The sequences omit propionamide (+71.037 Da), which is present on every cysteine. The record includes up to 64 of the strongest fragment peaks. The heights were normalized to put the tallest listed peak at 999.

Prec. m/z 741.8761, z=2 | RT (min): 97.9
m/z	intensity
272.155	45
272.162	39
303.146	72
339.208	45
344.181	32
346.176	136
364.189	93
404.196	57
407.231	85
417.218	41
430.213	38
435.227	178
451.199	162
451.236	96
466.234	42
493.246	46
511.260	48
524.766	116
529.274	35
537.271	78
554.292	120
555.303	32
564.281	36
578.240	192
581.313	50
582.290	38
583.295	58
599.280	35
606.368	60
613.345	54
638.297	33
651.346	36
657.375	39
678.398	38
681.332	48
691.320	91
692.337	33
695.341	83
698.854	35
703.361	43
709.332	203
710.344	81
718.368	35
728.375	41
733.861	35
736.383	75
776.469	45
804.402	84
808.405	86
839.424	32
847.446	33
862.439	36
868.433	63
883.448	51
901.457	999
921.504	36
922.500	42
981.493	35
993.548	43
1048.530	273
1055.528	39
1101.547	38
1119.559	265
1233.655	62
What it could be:
#1 YSIAFPLLCTHF - confident, 99%
Calculated mass: 1481.7377 Da | Share of listed intensity explained: 58% | Cleavages seen: 8 of 11 | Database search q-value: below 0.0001 | Protein: Nck-associated protein 1 (NCKAP1, Q9Y2A7) | Residues: 565-576 | Protein's organism: Homo sapiens | Precursor neutral mass: 1481.738 Da | Cleavage: one end was not made by the enzyme
Interpreted peaks: y2 at 303.146, y3 at 404.196, y4 at 578.240, y5 at 691.320, y6 at 804.402, y7 at 901.457, y7²⁺ at 451.236, y8 at 1048.530, y8²⁺ at 524.766, y9 at 1119.559, b3 at 364.189, b4 at 435.227, b5 at 582.290, y7-H2O at 883.448, y9-H2O at 1101.547, y11-H2O²⁺ at 651.346, b3-H2O at 346.176, b4-H2O at 417.218, b5-H2O at 564.281, a4 at 407.231, int(SIA) at 272.162, int(PLLCTH) at 736.383

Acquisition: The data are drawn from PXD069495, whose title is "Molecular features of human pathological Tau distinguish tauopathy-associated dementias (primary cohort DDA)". The analysed material came from Homo sapiens. Sample details: material: cerebral cortex; clinical group: chronic traumatic encephalopathy; extract: sarkosyl-insoluble fraction. The digest was prepared with trypsin. The instrument was timsTOF Pro.